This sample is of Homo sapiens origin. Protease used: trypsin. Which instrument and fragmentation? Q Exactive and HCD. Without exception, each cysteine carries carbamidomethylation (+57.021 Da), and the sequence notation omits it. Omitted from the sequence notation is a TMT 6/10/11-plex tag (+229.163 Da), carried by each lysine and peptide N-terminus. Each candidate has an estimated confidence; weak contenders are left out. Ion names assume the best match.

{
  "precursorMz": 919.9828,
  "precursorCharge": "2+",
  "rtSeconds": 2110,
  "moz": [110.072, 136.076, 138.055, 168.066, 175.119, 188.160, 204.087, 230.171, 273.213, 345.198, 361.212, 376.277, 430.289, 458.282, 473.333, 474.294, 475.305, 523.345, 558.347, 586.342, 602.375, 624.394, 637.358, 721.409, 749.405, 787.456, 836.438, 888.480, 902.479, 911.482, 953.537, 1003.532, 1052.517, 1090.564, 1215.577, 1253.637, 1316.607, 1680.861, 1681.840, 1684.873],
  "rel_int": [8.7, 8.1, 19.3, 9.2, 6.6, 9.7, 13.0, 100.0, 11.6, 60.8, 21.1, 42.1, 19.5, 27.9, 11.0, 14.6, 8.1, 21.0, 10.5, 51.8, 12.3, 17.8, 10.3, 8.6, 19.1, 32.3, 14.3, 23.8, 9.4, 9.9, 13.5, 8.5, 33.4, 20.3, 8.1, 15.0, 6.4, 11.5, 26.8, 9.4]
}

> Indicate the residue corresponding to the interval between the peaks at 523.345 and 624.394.
Gap: 101.049 | Match: threonine (T) | Residue mass: 101.048

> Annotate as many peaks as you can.
230.17,whole tag
345.20,b1
586.34,b3
376.28,y1
1052.52,b7
787.46,y4
458.28,b2
523.35,y2
1090.56,y7
430.29,a2
749.41,b4
624.39,y3
1253.64,y8
836.44,b5
558.35,a3
902.48,y5
721.41,a4
1003.53,y6
1215.58,b8
136.08,Imm-Y

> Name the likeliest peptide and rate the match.
- DLQYSTDYTFK (near certain, 99%)

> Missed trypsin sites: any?
None.

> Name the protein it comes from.
Receptor-type tyrosine-protein phosphatase C (PTPRC, P08575), residues 543 to 553.

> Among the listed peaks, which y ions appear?
y1, y2, y3, y4, y5, y6, y7 and y8.